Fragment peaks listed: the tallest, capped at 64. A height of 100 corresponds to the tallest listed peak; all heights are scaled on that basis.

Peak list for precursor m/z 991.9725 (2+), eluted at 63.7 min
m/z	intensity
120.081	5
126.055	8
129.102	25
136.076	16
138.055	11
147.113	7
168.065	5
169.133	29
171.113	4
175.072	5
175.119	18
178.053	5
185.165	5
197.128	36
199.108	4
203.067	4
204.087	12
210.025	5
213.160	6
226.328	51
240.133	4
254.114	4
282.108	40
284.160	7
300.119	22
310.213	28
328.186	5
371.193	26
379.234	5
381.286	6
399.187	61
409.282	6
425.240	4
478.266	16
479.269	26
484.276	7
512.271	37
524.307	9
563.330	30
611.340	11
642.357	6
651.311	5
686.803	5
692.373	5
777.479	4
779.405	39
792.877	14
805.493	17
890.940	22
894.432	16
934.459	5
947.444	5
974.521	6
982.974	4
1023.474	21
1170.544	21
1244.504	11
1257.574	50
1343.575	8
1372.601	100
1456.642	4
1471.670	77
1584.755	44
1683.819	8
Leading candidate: DSPVLVDSFEDSEPYRK
ID confidence: confident, 99%
Formula: C87H131N21O32 | Calculated mass: 1981.9269 Da | Precursor mass error: +1.8 ppm | Backbone bonds with an ion: 14 of 16 | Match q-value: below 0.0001 | Protein: Histidine-rich glycoprotein (Hrg, Q99PS8) | Position in protein: 138-154 | Taxon: Rattus norvegicus | Precursor neutral mass: 1981.930 Da | Residues whose order the peaks leave open: P14-R16
Annotation: 1372.601 (y11), 1471.670 (y12), 399.187 (b4), 1257.574 (y10), 1584.755 (y13), 282.108 (b3-H2O), 779.405 (y6), 512.271 (b5), 197.128 (int PV), 563.330 (y4), 169.133 (int PV-CO), 310.213 (int PVL), 371.193 (a4), 129.102 (y1-H2O), 890.940 (y15^2), 300.119 (b3), 1170.544 (y9), 1023.474 (y8), 894.432 (y7), 136.076 (imm Y), 792.877 (y13^2), 611.340 (b6), 524.307 (int PVLVD), 1683.819 (y14), 284.160 (int SPV), 484.276 (a5), 147.113 (y1), 213.160 (int VL), 409.282 (int PVLV), 175.072 (a2), 120.081 (imm F), 328.186 (int LVD), 934.459 (y16^2), 686.803 (y11^2), 692.373 (y5), 185.165 (int VL-CO), 203.067 (b2), 982.974 (p-H2O^2)

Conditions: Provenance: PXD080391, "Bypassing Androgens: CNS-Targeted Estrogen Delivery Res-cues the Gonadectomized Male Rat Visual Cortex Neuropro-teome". The sample was prepared from Rattus norvegicus. Sample details: strain: Brown Norway; material: visual cortex; treatment: orchiectomy. The proteins had been digested by trypsin. Spectra from Orbitrap Exploris 480.